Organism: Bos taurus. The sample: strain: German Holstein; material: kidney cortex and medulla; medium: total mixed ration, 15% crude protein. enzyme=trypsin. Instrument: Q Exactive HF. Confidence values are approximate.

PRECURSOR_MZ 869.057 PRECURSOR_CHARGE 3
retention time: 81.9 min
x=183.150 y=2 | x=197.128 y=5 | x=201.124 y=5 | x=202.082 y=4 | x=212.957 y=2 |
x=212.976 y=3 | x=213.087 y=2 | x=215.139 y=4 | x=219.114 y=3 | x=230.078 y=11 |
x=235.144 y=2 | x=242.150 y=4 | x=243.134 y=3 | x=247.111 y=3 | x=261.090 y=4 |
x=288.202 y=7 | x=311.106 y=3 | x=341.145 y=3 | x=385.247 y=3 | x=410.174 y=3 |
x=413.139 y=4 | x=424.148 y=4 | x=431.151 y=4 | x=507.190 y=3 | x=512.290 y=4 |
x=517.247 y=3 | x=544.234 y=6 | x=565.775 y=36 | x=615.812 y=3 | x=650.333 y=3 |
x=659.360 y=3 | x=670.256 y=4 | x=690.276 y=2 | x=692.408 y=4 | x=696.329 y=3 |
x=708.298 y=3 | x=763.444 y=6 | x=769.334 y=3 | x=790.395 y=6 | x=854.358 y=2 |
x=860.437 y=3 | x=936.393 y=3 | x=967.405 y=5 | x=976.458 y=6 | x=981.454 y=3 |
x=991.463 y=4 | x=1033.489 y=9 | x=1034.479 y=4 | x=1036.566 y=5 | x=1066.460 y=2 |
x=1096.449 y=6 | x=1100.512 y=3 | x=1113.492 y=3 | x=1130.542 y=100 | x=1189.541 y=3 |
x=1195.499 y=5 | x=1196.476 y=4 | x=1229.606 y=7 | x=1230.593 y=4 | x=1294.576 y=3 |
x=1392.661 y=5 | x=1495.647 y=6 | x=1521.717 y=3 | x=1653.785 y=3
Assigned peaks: 288.202 (y2) | 512.290 (y4) | 659.360 (y5) | 790.395 (y6) | 976.458 (y8) | 1033.489 (y9) | 517.247 (y9++) | 1130.542 (y10) | 565.775 (y10++) | 1229.606 (y11) | 1392.661 (y12) | 1521.717 (y13) | 230.078 (b2) | 431.151 (b4) | 544.234 (b5) | 413.139 (b4-H2O) | 690.276 (b6-NH3) | 936.393 (b8-NH3) | 1196.476 (b10-NH3) | 202.082 (a2) | 197.128 (int VP) | 219.114 (int M(+15.99)V-CO) | 247.111 (int M(+15.99)V) | 261.090 (int ME) | 311.106 (int YM(+15.99)) | 341.145 (int PGGE) | 410.174 (int YM(+15.99)V) | 507.190 (int M(+15.99)VME)
Peptide candidates:
  DNSNLYM(+15.99)VMEYVPGGEMFSHLR (confidence 55%)
  DNSNLYMVM(+15.99)EYVPGGEMFSHLR (confidence 45%)
The fragments leave the site open.